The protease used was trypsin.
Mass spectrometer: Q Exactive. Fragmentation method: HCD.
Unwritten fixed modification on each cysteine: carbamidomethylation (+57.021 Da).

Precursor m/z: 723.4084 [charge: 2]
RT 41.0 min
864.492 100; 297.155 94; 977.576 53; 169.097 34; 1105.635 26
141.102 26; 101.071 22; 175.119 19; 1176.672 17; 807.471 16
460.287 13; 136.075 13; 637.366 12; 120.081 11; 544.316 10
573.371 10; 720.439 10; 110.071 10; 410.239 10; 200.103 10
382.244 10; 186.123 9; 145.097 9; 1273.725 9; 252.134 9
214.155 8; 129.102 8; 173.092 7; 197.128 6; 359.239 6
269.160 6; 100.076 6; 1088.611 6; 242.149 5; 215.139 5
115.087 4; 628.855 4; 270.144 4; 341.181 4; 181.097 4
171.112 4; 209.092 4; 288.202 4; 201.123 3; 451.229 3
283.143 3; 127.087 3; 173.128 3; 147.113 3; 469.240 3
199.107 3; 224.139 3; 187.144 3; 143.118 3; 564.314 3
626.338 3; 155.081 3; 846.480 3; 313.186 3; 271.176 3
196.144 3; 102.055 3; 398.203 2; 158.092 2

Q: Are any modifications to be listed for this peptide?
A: No, there is none to report.

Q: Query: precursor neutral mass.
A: 1444.802 Da [(m/z − 1.00728) × 2].

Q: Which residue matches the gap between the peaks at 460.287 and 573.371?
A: The separation is 113.084, consistent with leucine or isoleucine (L/I) at residue mass 113.084.

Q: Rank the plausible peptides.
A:
#1 ATPAQIGSFITALR: very high, 99%

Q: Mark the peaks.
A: 864.492: y8; 297.155: internal PAQ; 977.576: y9; 169.097: internal PA; 1105.635: y10; 141.102: internal PA-CO; 101.071: Q immonium; 175.119: y1; 1176.672: y11; 807.471: y7; 460.287: y4; 637.366: y12^2+; 120.081: F immonium; 544.316: y10-H2O^2+; 573.371: y5; 720.439: y6; 410.239: internal PAQI; 200.103: internal AQ; 145.097: a2; 1273.725: y12; 252.134: b3-H2O; 173.092: b2; 197.128: internal IT-H2O; 359.239: y3; 1088.611: y10-NH3; 242.149: a3; 215.139: internal IT; 628.855: y12-NH3^2+; 270.144: b3; 341.181: b4; 181.097: internal TP-H2O; 171.112: internal IG; 288.202: y2; 451.229: b5-H2O; 469.240: b5; 199.107: internal TP; 187.144: internal IT-CO; 143.118: internal IG-CO; 564.314: b6-H2O; 155.081: b2-H2O; 846.480: y8-H2O; 313.186: a4; 271.176: y2-NH3; 398.203: internal TPAQ; 158.092: y1-NH3